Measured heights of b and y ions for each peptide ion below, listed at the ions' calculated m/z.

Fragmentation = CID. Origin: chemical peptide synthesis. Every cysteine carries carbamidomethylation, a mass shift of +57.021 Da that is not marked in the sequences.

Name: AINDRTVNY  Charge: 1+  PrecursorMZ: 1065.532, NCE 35
[
414.198: 4% "b4"
496.240: 4% "y4"
570.299: 16% "b5"
652.341: 100% "y5"
671.347: 5% "b6"
767.368: 5% "y6"
770.416: 12% "b7"
881.411: 1% "y7"
884.458: 43% "b8"
994.495: 2% "y8"
]

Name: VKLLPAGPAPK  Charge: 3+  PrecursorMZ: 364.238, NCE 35
[
147.113: 6% "y1"
171.131: 3% "b3^2"
206.631: 59% "y4^2"
227.673: 11% "b4^2"
228.171: 9% "b2"
235.142: 75% "y5^2"
244.166: 13% "y2"
270.661: 2% "y6^2"
276.199: 19% "b5^2"
311.718: 48% "b6^2"
315.203: 20% "y3"
319.187: 100% "y7^2"
340.229: 51% "b7^2"
341.255: 25% "b3"
375.729: 7% "y8^2"
388.755: 2% "b8^2"
412.255: 72% "y4"
424.274: 8% "b9^2"
432.271: 42% "y9^2"
454.339: 27% "b4"
469.277: 66% "y5"
472.800: 13% "b10^2"
496.319: 26% "y10^2"
540.314: 21% "y6"
551.392: 4% "b5"
622.429: 25% "b6"
637.367: 5% "y7"
679.450: 23% "b7"
]

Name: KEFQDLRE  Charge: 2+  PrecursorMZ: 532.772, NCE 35
[
258.145: 2% "b2"
304.162: 3% "y2"
405.213: 3% "b3"
417.246: 100% "y3"
459.246: 6% "b7^2"
468.725: 9% "y7^2"
648.299: 55% "b5"
660.331: 10% "y5"
761.383: 1% "b6"
807.400: 39% "y6"
936.442: 32% "y7"
]

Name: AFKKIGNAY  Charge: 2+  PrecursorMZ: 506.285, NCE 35
[
182.081: 36% "y1"
219.113: 21% "b2"
253.118: 17% "y2"
347.208: 6% "b3"
367.161: 3% "y3"
380.229: 16% "b7^2"
397.232: 98% "y7^2"
415.748: 21% "b8^2"
424.183: 34% "y4"
470.766: 76% "y8^2"
475.303: 22% "b4"
537.267: 13% "y5"
588.387: 24% "b5"
645.408: 7% "b6"
665.362: 84% "y6"
759.451: 16% "b7"
793.457: 100% "y7"
830.488: 13% "b8"
940.525: 1% "y8"
]

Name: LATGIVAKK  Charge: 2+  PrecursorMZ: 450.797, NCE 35
[
147.113: 9% "y1"
185.128: 29% "b2"
275.208: 6% "y2"
286.176: 9% "b3"
343.198: 6% "b4"
346.245: 12% "y3"
358.737: 97% "y7^2"
377.745: 9% "b8^2"
394.255: 32% "y8^2"
445.313: 21% "y4"
555.350: 3% "b6"
558.397: 12% "y5"
615.419: 35% "y6"
626.387: 6% "b7"
716.466: 100% "y7"
754.482: 21% "b8"
787.504: 12% "y8"
]

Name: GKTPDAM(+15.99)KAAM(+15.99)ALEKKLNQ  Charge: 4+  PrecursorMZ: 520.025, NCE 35
[
186.124: 6% "b2"
287.171: 2% "b3"
454.259: 1% "y12^3"
458.731: 2% "b9^2"
472.282: 1% "y8^2"
483.236: 4% "b14^3"
494.250: 4% "b10^2"
502.298: 3% "y4"
503.271: 3% "y13^3"
526.950: 13% "y14^3"
545.800: 1% "y9^2"
565.292: 2% "y15^3"
567.768: 2% "b11^2"
570.288: 2% "b6"
581.318: 3% "y10^2"
597.643: 46% "y16^3"
603.286: 3% "b12^2"
606.327: 1% "b17^3"
616.837: 9% "y11^2"
630.393: 2% "y5"
631.325: 100% "y17^3"
644.341: 6% "b18^3"
674.024: 4% "y18^3"
680.884: 6% "y12^2"
724.350: 2% "b14^2"
759.436: 2% "y6"
789.921: 2% "y14^2"
847.434: 1% "y15^2"
]

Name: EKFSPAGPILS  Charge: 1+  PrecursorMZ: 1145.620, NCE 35
[
429.271: 3% "y4"
486.292: 2% "y5"
654.382: 59% "y7"
660.335: 6% "b6"
717.357: 7% "b7"
741.414: 20% "y8"
814.409: 1% "b8"
888.483: 6% "y9"
927.493: 21% "b9"
1016.578: 7% "y10"
1040.578: 100% "b10"
]

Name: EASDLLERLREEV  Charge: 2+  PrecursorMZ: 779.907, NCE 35
[
376.171: 1% "y3"
401.233: 8% "y6^2"
403.146: 2% "b4"
465.754: 1% "y7^2"
514.275: 2% "b9^2"
516.230: 3% "b5"
522.296: 2% "y8^2"
532.273: 5% "y4"
578.838: 100% "y9^2"
592.325: 12% "b10^2"
629.314: 5% "b6"
636.351: 10% "y10^2"
645.357: 10% "y5"
656.846: 11% "b11^2"
679.867: 6% "y11^2"
715.386: 38% "y12^2"
721.368: 59% "b12^2"
758.357: 10% "b7"
801.458: 9% "y6"
914.458: 9% "b8"
930.500: 2% "y7"
1027.542: 7% "b9"
1156.668: 2% "y9"
1271.695: 1% "y10"
]

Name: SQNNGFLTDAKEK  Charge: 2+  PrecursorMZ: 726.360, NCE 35
[
216.098: 10% "b2"
276.155: 13% "y2"
330.141: 7% "b3"
346.185: 3% "y6^2"
404.250: 10% "y3"
444.184: 10% "b4"
475.287: 63% "y4"
476.261: 13% "y8^2"
501.205: 7% "b5"
561.793: 10% "y10^2"
588.786: 7% "b11^2"
590.314: 27% "y5"
618.815: 83% "y11^2"
648.274: 17% "b6"
653.307: 10% "b12^2"
682.844: 73% "y12^2"
691.362: 100% "y6"
761.358: 7% "b7"
804.446: 63% "y7"
862.405: 3% "b8"
951.515: 27% "y8"
977.432: 20% "b9"
1008.536: 50% "y9"
1122.579: 30% "y10"
1176.564: 13% "b11"
1236.622: 37% "y11"
1305.607: 17% "b12"
]

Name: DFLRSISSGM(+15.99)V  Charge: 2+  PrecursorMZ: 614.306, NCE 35
[
263.103: 6% "b2"
265.122: 6% "y2"
322.143: 9% "y3"
376.187: 3% "b3"
409.175: 18% "y4"
410.222: 4% "b7^2"
426.716: 2% "y8^2"
482.248: 6% "b9^2"
483.258: 9% "y9^2"
496.207: 54% "y5"
532.288: 24% "b4"
555.766: 100% "b10^2"
556.792: 37% "y10^2"
619.320: 1% "b5"
696.323: 13% "y7"
732.404: 97% "b6"
819.436: 47% "b7"
852.424: 17% "y8"
906.468: 22% "b8"
963.489: 18% "b9"
965.508: 12% "y9"
1110.525: 8% "b10"
]

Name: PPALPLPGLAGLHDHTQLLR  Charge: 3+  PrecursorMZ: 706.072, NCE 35
[
266.150: 5% "b3"
288.203: 1% "y2"
379.234: 18% "b4"
401.287: 2% "y3"
441.743: 1% "y7^2"
510.273: 14% "y8^2"
529.346: 4% "y4"
566.815: 3% "y9^2"
589.371: 7% "b6"
595.325: 3% "y10^2"
617.869: 9% "b13^2"
630.393: 9% "y5"
675.382: 19% "b14^2"
686.424: 2% "b7"
687.386: 4% "y12^2"
743.445: 4% "b8"
764.423: 17% "y14^2"
767.452: 19% "y6"
794.436: 2% "b16^2"
820.965: 2% "y15^2"
856.529: 4% "b9"
858.465: 2% "b17^2"
869.492: 100% "y16^2"
882.479: 11% "y7"
915.007: 3% "b18^2"
926.034: 12% "y17^2"
927.566: 8% "b10"
961.552: 17% "y18^2"
971.549: 11% "b19^2"
984.588: 5% "b11"
1010.079: 7% "y19^2"
1019.538: 9% "y8"
1097.672: 7% "b12"
1132.622: 2% "y9"
1189.644: 4% "y10"
1234.731: 1% "b13"
1260.681: 1% "y11"
1349.758: 1% "b14"
1527.839: 1% "y14"
]

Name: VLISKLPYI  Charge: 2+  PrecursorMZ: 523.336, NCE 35
[
213.160: 39% "b2"
295.165: 7% "y2"
326.244: 9% "b3"
376.257: 1% "b7^2"
392.218: 20% "y3"
413.276: 4% "b4"
417.260: 18% "y7^2"
457.789: 13% "b8^2"
473.802: 3% "y8^2"
505.302: 21% "y4"
541.371: 9% "b5"
633.397: 8% "y5"
654.455: 16% "b6"
720.429: 40% "y6"
751.508: 3% "b7"
833.513: 100% "y7"
914.571: 11% "b8"
946.597: 2% "y8"
]